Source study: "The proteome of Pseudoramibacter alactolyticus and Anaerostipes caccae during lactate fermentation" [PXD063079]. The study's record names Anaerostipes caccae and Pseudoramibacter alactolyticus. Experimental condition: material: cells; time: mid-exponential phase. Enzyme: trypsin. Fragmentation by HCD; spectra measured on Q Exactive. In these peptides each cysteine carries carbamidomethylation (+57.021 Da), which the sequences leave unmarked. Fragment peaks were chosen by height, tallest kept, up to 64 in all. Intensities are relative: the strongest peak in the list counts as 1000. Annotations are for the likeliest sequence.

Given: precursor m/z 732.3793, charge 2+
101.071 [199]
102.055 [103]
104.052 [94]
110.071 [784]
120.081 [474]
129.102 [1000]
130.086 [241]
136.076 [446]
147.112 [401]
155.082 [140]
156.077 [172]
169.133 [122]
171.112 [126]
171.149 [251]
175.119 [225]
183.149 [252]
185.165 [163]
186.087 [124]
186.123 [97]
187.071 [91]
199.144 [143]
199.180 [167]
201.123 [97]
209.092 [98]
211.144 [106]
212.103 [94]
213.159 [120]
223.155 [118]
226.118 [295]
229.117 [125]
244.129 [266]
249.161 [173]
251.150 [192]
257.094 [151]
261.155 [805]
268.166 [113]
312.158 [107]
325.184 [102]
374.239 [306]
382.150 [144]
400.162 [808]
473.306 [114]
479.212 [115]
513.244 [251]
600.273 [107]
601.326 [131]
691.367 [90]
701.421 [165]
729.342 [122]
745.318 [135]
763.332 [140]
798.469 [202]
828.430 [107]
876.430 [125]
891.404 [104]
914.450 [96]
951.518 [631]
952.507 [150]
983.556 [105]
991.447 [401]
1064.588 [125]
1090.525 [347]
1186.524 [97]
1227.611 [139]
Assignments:
- y1-H2O, 129.102
- b3, 400.162
- y2, 261.155
- Imm-H, 110.071
- y8, 951.518
- Imm-F, 120.081
- Imm-Y, 136.076
- b8, 991.447
- y1, 147.112
- b9, 1090.525
- y3, 374.239
- y2-NH3, 244.129
- b4, 513.244
- y1-NH3, 130.086
- internal HL, 251.150
- y6, 701.421
- internal VI-CO, 185.165
- b3-H2O, 382.150
- b6, 763.332
- b6-H2O, 745.318
- y10^2+, 601.326
- internal LD, 229.117
- b7, 876.430
- y9, 1064.588
- internal VI, 213.159
- internal HL-CO, 223.155
- internal SYLD, 479.212
- y4, 473.306
- b5, 600.273
- internal LS, 201.123
First choice: FDHLSYLDVINK, probability 0.99
Chemical formula: C68H102N16O20
Theoretical neutral mass: 1462.7456 Da
Explained intensity: 66%
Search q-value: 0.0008
Source protein: Uridylate kinase (pyrH, E6MF55)
Protein positions: 178-189